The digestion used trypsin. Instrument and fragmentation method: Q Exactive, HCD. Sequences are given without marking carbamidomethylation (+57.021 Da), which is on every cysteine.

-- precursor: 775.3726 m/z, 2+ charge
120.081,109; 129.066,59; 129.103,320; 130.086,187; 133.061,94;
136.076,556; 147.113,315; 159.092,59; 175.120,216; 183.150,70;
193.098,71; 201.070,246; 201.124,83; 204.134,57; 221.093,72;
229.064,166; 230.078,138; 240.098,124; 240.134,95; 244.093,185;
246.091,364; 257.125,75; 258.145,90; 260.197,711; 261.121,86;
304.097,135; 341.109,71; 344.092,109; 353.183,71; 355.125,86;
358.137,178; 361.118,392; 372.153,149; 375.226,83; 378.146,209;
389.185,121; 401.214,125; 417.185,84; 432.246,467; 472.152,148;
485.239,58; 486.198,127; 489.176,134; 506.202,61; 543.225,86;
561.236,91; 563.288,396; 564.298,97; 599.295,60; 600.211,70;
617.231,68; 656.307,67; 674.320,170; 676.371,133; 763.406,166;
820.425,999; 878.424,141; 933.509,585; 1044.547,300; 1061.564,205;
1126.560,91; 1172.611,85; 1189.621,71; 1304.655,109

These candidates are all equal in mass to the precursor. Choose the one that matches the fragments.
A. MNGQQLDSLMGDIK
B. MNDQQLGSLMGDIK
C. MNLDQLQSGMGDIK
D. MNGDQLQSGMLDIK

B, which is MNDQQLGSLMGDIK.

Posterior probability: 99%
What each peak is: y1 (147.113), y2 (260.197), y3 (375.226), y4 (432.246), y5 (563.288), y6 (676.371), y7 (763.406), y8 (820.425), y9 (933.509), y10 (1061.564), y11 (1189.621), y12 (1304.655), b2 (246.091), b3 (361.118), b4 (489.176), b5 (617.231), y1-H2O (129.103), y1-NH3 (130.086), y10-NH3 (1044.547), b2-NH3 (229.064), b3-NH3 (344.092), b4-NH3 (472.152), b5-NH3 (600.211), SL internal (201.124), ND internal (230.078), LGS-H2O internal (240.134), DQ internal (244.093), QQ internal (257.125), LGS internal (258.145), MGD internal (304.097), NDQ internal (358.137), DQQ internal (372.153), GSLM internal (389.185), DQQL internal (485.239), NDQQ internal (486.198)